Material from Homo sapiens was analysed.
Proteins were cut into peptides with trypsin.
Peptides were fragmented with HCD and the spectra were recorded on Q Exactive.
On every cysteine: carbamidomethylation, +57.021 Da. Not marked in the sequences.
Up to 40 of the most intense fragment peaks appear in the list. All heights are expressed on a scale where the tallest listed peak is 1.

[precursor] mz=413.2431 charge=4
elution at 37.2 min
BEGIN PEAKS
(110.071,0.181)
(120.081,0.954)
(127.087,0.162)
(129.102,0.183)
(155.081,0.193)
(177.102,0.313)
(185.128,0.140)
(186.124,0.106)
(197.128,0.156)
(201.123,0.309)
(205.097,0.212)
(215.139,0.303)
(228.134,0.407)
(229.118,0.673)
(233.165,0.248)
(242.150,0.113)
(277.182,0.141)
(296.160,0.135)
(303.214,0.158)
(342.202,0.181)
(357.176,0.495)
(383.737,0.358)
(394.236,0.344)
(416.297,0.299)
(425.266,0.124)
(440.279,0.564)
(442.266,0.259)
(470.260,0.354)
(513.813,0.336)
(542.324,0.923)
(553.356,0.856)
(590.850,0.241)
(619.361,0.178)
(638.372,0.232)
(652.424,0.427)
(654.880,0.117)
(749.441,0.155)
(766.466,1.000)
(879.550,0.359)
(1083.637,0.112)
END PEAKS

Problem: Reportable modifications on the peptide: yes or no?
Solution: No modifications to list.

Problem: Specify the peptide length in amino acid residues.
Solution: 15 amino acid residues.

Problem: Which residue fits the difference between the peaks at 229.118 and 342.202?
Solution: Difference 113.084, in line with leucine or isoleucine (L/I) (residue mass 113.084).

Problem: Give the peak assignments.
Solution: 110.071 [imm(H)] | 120.081 [imm(F)] | 127.087 [internal GP-CO] | 129.102 [y1-H2O] | 155.081 [internal GP] | 177.102 [internal GF-CO] | 185.128 [internal IA] | 201.123 [a2] | 205.097 [internal GF] | 228.134 [internal IN] | 229.118 [b2] | 242.150 [internal IAG] | 277.182 [y4^2] | 303.214 [y2] | 342.202 [b3] | 383.737 [y6^2] | 394.236 [y10^3] | 416.297 [y3] | 440.279 [y7^2] | 442.266 [a5] | 470.260 [b5] | 513.813 [y8^2] | 542.324 [y9^2] | 553.356 [y4] | 590.850 [y10^2] | 619.361 [y11^2] | 652.424 [y5] | 654.880 [y12^2] | 749.441 [y6-NH3] | 766.466 [y6] | 879.550 [y7] | 1083.637 [y9]

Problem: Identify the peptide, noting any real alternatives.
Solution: VEIAGPGFINVHLRK, confident, 99%

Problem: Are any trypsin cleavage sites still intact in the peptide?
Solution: After R14; 1 in total.